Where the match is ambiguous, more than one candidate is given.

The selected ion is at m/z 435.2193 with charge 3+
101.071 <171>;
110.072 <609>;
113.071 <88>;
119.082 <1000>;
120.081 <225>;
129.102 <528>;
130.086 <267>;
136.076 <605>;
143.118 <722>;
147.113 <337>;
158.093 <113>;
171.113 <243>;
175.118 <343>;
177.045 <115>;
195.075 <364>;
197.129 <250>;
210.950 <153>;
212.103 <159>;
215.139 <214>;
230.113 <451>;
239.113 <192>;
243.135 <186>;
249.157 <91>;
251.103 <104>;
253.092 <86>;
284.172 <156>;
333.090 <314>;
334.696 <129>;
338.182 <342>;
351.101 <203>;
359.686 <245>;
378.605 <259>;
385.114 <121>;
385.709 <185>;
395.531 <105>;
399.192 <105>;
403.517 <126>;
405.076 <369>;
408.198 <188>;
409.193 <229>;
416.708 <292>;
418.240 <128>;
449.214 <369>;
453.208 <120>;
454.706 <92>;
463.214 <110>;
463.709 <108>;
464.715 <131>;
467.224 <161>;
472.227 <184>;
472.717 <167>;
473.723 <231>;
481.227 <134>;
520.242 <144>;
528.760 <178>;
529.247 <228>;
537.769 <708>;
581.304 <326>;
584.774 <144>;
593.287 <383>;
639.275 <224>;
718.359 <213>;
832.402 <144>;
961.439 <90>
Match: TQLENHYRDK, 0.99
Molecular formula: C55H86N18O19
Share of listed intensity explained: 40%
Protein: Venom factor isoform X1 (LOC106592053, A0ABM3DZ83)
Protein positions: 716-725
Precursor neutral mass: 1302.636 Da
Residues whose order the peaks leave open: T1-Q2, R8-D9
What each peak is: 101.071: Imm-Q | 110.072: Imm-H | 129.102: y1-18 | 130.086: y1-17 | 136.076: Imm-Y | 147.113: y1 | 212.103: b2-18 | 230.113: b2 | 359.686: y5^2 | 416.708: y6^2 | 418.240: y3 | 472.227: y7-18^2 | 472.717: y7-17^2 | 481.227: y7^2 | 528.760: y8-18^2 | 537.769: y8^2 | 581.304: y4 | 593.287: y9-17^2 | 718.359: y5 | 832.402: y6 | 961.439: y7

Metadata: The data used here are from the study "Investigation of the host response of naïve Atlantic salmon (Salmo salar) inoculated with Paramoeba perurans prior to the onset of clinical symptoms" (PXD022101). Taxon: Salmo salar. Recorded for this sample: material: blood serum. Cleaved with trypsin. Instrument: Q Exactive, HCD.